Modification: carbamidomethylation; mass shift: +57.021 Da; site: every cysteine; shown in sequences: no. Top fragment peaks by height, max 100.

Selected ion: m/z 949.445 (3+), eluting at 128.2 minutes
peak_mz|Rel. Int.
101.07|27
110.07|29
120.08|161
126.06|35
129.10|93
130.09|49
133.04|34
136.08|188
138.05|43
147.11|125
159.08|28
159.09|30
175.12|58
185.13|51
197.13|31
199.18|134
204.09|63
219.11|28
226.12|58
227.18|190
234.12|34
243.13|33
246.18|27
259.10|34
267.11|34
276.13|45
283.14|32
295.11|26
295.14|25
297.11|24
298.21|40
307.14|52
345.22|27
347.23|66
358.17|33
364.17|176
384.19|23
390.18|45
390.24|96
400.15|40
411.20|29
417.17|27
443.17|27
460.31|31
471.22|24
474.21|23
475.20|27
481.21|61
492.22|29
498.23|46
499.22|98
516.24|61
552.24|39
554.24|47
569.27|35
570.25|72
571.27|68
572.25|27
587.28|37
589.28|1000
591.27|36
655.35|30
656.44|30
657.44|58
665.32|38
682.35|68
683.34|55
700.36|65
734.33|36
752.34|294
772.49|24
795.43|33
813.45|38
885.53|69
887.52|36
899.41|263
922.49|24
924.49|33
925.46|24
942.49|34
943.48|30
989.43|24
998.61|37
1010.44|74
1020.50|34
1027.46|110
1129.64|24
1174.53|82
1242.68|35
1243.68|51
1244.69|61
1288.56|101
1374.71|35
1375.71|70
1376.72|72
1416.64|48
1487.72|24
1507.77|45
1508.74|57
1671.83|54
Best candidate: GTSGNVALLELGCGTGANFQFYPQGCK
Probability: 99%
Formula: C123H188N34O40S2 | Bond coverage: 19 of 26 | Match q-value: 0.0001 | Taxon: Mus musculus
Labelled peaks: 147.11 is y1, 307.14 is y2, 364.17 is y3, 492.22 is y4, 589.28 is y5, 295.14 is y5 2+, 752.34 is y6, 899.41 is y7, 1027.46 is y8, 1174.53 is y9, 1288.56 is y10, 1416.64 is y12, 159.08 is b2, 417.17 is b5, 516.24 is b6, 587.28 is b7, 700.36 is b8, 813.45 is b9, 942.49 is b10, 1487.72 is b16, 129.10 is y1-H2O, 130.09 is y1-NH3, 475.20 is y4-NH3, 572.25 is y5-NH3, 1010.44 is y8-NH3, 400.15 is b5-NH3, 498.23 is b6-H2O, 499.22 is b6-NH3, 569.27 is b7-H2O, 570.25 is b7-NH3, 682.35 is b8-H2O, 683.34 is b8-NH3, 795.43 is b9-H2O, 924.49 is b10-H2O, 925.46 is b10-NH3, 185.13 is internal AL, 199.18 is internal LL-CO, 226.12 is internal PQ, 227.18 is internal LL, 243.13 is internal LE, 259.10 is internal SGN, 276.13 is internal FQ, 283.14 is internal PQG, 298.21 is internal ALL, 358.17 is internal SGNV, 390.18 is internal NFQ, 443.17 is internal PQGC, 101.07 is Q immonium, 120.08 is F immonium, 133.04 is C(cam) immonium, 136.08 is Y immonium

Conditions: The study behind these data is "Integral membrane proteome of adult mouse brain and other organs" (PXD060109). Taxonomy: Mus musculus. Recorded for this sample: genotype: wild type; material: intestine; extract: integral membrane fraction (carbonate-extracted); time: adult. The peptides result from digestion with trypsin.